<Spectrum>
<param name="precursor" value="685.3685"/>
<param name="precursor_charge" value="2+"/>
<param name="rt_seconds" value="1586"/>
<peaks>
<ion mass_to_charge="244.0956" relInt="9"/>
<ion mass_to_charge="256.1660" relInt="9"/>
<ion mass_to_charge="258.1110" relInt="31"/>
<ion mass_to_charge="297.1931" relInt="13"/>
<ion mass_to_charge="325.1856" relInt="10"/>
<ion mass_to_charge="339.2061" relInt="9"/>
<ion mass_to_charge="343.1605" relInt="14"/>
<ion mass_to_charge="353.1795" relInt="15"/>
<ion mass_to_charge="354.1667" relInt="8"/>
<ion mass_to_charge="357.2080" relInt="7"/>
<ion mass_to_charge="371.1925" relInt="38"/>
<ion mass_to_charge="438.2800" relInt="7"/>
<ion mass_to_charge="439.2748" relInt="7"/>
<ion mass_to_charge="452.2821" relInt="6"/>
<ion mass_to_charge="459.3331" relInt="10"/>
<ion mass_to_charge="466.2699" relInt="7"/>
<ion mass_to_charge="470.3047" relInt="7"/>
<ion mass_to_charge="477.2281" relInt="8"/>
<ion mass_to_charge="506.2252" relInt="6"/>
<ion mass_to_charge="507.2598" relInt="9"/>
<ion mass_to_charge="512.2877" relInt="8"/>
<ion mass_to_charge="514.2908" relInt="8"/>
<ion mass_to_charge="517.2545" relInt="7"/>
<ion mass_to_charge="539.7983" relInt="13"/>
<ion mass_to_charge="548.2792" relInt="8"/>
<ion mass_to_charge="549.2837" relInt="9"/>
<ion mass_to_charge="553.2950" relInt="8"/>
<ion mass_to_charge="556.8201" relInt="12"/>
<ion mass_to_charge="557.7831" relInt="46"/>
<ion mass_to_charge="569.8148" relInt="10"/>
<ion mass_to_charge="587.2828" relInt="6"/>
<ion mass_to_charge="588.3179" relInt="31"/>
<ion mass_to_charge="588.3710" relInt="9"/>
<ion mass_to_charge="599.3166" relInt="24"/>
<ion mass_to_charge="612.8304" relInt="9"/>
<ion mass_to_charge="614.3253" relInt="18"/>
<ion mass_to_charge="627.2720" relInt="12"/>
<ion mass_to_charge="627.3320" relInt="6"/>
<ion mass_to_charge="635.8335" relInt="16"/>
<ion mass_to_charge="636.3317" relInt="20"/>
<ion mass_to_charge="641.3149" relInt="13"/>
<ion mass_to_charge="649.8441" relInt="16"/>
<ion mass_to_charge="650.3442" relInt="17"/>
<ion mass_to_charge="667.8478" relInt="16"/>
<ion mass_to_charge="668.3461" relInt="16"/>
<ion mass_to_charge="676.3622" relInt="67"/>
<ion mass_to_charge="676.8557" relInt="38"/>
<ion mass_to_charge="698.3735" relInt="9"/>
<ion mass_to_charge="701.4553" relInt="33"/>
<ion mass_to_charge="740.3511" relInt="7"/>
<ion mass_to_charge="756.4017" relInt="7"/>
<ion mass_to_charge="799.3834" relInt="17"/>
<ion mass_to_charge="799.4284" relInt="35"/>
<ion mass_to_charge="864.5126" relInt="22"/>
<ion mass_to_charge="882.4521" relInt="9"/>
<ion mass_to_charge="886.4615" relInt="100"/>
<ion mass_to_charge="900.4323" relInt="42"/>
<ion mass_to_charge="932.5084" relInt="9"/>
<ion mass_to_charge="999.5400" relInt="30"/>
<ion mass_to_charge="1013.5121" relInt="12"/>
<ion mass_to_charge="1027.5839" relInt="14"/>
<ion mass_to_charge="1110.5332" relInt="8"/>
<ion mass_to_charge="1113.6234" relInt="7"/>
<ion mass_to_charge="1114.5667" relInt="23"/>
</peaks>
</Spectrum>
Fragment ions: 886.4615 (y8), 676.3622 (precursor-18^2), 676.8557 (precursor-17^2), 371.1925 (b3), 799.4284 (y7), 258.1110 (b2), 999.5400 (y9), 599.3166 (y5), 353.1795 (b3-18), 556.8201 (y10^2), 698.3735 (y6), 512.2877 (y4), 354.1667 (b3-17), 1110.5332 (b10), 553.2950 (b5-18), 466.2699 (b4-18), 357.2080 (y3-18)
Candidates:
- EQLISTVSHDLK, high
Molecular formula: C59H100N16O21
Monoisotopic mass: 1368.7249 Da
Precursor error: -1.8 ppm
Likely interfering peptide: VNEYYIEALKK/2 at m/z 685.37, with 343.1605 (b3), 506.2252 (b4), 588.3710 (y5), 701.4553 (y6), 864.5126 (y7), 1027.5839 (y8)

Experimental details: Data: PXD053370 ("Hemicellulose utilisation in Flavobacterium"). Sample organism: Flavobacterium sp. F52. Sample conditions: strain: DSM2064 (UW101); material: whole cells; medium: minimal A medium with xyloglucan. The protease here was trypsin. The data come from Orbitrap Fusion.